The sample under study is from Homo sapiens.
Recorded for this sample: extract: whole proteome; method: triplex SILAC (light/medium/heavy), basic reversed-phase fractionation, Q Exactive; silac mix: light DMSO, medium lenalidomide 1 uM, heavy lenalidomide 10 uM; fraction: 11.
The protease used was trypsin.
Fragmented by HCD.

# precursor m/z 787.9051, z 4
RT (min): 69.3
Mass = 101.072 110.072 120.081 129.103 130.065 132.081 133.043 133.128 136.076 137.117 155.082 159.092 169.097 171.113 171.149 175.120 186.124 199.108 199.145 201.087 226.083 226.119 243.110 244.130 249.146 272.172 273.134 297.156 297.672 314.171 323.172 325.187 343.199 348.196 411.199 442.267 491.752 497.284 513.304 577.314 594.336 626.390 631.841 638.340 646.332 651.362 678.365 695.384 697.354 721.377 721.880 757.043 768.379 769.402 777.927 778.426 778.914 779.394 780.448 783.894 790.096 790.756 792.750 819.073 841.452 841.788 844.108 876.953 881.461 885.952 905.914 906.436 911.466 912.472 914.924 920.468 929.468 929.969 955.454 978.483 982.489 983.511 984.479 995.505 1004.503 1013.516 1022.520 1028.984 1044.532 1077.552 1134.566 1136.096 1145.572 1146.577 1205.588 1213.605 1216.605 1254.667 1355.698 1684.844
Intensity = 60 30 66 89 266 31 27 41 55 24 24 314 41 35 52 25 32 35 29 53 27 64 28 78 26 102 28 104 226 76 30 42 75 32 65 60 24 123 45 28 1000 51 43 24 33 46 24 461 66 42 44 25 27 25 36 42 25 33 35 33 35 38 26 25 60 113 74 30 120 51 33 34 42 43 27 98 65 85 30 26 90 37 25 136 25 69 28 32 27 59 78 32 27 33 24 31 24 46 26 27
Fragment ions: 594.34 is y5 | 695.38 is y6 | 159.09 is imm W | 297.67 is y5^2 | 995.51 is y8 | 497.28 is y4 | 881.46 is y7 | 297.16 is internal PAQ | 272.17 is y2 | 920.47 is b17-H2O^2 | 929.97 is b17^2 M+1 | 244.13 is b2 | 1134.57 is b21^2 | 314.17 is internal LAE | 343.20 is b3 | 1013.52 is b19^2 | 411.20 is internal PAQN | 929.47 is b17^2 | 226.12 is b2-H2O | 442.27 is b4 | 101.07 is imm Q | 1077.55 is b20^2 | 201.09 is internal AE | 171.15 is internal VV-CO | 626.39 is b6 | 885.95 is b16^2 | 513.30 is b5 | 721.88 is b13^2 M+1 | 325.19 is b3-H2O | 721.38 is b13^2 | 169.10 is internal PA | 171.11 is internal VA | 199.11 is internal TP | 646.33 is y11^2 | 348.20 is y6^2 | 876.95 is b16-H2O^2 | 323.17 is internal PPQ | 199.15 is internal VV | 243.11 is internal QN | 577.31 is y5-NH3 | 249.15 is y4^2 | 978.48 is y8-NH3 | 175.12 is y1 | 769.40 is b14-NH3^2 | 678.37 is y6-NH3
Suggested sequence: DKVVALAEGREWSLESSPAQNWTPPQPR (99%)
Mods: none; Elemental formula: C139H214N40O44; Monoisotopic mass: 3147.5738 Da; Backbone bonds with an ion: 16 of 27; Species: Homo sapiens; Measured neutral mass: 3147.591 Da; Residues whose order the peaks leave open: D1-K2, A7-S13, L14-S16, P18-A19, P25-Q26